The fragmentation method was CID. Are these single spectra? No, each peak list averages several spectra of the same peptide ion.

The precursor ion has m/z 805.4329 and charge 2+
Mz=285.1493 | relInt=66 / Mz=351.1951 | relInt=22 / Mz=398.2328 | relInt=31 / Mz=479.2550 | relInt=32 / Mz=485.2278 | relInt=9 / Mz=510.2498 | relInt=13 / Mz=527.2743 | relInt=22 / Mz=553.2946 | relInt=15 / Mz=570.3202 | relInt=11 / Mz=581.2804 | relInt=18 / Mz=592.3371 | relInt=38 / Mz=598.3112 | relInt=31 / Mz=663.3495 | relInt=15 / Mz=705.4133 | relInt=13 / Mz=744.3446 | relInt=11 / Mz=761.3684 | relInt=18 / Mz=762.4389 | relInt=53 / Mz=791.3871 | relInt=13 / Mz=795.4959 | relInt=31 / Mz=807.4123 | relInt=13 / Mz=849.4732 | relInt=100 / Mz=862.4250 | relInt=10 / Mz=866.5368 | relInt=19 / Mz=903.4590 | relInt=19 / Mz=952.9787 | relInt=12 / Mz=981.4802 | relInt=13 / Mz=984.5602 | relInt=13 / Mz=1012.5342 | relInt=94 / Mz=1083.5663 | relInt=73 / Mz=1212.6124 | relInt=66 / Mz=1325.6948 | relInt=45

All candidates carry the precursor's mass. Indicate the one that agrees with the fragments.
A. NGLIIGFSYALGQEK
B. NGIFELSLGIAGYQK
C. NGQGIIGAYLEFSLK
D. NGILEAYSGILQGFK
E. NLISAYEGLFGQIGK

Candidate D, NGILEAYSGILQGFK.

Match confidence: 99%
Ion assignments: 351.1951 y3; 479.2550 y4; 592.3371 y5; 705.4133 y6; 762.4389 y7; 849.4732 y8; 1012.5342 y9; 1083.5663 y10; 1212.6124 y11; 1325.6948 y12; 663.3495 y12++; 285.1493 b3; 398.2328 b4; 527.2743 b5; 598.3112 b6; 761.3684 b7; 510.2498 b5-NH3; 581.2804 b6-NH3; 744.3446 b7-NH3; 570.3202 a6